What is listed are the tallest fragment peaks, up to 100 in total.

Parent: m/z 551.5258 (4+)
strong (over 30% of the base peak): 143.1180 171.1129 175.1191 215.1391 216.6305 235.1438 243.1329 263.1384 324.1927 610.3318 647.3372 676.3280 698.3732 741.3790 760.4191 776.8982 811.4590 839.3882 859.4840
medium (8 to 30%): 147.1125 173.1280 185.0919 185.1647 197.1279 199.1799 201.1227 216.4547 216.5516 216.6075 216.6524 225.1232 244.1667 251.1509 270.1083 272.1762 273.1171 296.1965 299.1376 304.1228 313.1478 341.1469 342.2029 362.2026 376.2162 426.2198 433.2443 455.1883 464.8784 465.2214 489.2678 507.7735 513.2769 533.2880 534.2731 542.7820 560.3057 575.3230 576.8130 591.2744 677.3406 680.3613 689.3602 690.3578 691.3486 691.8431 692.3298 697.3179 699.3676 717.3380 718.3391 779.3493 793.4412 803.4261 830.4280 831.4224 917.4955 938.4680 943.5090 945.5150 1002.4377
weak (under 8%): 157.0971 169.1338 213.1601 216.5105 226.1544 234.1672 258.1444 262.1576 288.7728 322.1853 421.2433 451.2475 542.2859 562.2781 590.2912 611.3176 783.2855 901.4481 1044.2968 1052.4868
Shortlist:
1) KPEELTIPGDAGGPC[+57.0215]APHTQK (confidence 90%)
Elemental formula: C94H151N27O32S | Theoretical neutral mass: 2202.0739 Da | Error: +0.1 ppm | Protein: E3 ubiquitin/ISG15 ligase TRIM25 (TRIM25, A6QLA8) | Precursor neutral mass: 2202.074 Da | Order not shown by the fragments: E3-T6, P8-D10, P14-A16, T19-Q20
Peak labels: y1 at 147.11; b2 at 226.15; y2-NH3 at 258.14; y3 at 376.22; y14+++ at 464.88; y4 at 513.28; y11++ at 562.28; y5 at 610.33; b6-H2O at 680.36; y20+++ at 692.33; b6 at 698.37; b7-H2O at 793.44; b7 at 811.46; y8 at 938.47; y10 at 1052.49
Further peaks fit a co-eluting peptide: VAVNDAHLLQYNHR/3 at m/z 550.62, with b2 at 171.11; y1 at 175.12; y3 at 426.22; y5 at 717.34; y6 at 830.43; y7 at 943.51

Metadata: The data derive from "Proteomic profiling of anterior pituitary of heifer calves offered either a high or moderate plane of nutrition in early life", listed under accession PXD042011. Species sampled: Bos taurus. Proteins were subjected to digestion with trypsin. Measured on Q Exactive HF (HCD).